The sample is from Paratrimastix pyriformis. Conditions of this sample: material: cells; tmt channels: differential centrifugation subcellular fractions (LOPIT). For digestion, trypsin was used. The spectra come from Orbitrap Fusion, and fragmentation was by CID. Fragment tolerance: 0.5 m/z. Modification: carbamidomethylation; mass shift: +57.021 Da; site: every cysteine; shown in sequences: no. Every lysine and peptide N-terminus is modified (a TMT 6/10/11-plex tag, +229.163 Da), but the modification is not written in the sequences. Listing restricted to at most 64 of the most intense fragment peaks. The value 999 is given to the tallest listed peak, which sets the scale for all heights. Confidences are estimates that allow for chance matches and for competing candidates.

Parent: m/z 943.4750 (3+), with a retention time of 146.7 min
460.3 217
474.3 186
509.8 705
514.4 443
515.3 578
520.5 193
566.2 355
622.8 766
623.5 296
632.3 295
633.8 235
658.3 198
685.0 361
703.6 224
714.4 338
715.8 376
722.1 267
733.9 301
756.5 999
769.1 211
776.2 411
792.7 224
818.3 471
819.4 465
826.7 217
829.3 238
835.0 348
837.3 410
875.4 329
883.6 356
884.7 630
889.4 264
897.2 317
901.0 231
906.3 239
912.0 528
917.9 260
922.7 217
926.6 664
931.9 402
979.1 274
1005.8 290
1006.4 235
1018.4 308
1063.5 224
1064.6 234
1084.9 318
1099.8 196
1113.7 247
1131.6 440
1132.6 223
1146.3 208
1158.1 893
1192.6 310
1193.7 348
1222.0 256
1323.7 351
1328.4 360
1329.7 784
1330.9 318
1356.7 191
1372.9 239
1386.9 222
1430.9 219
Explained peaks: 515.3 [y4] | 818.3 [y7] | 1063.5 [y9] | 1192.6 [y10] | 1329.7 [y11] | 722.1 [y12^2] | 792.7 [y14^2] | 906.3 [y16^2] | 632.3 [b4] | 703.6 [b5] | 1018.4 [b8] | 1131.6 [b9] | 1386.9 [b12] | 883.6 [b15^2] | 1222.0 [b21^2] | 1113.7 [b9-18] | 685.0 [b12-18^2] | 1005.8 [y18^2 or b17^2] | 1132.6 [b9 isotope]
Proposed sequence: AAFLADEALLAALHENMSTDQPDR
Confidence: high, 99%
Modified residues: only the fixed ones
Formula: C119[13C]4H195N32[15N]O41S
Error: +0.6 ppm
Share of listed intensity explained: 28%
Bonds covered: 12 of 23
Source protein: MYND-type domain-containing protein (PAPYR_1952, A0ABQ8US87)
Organism: Paratrimastix pyriformis
Precursor neutral mass: 2827.403 Da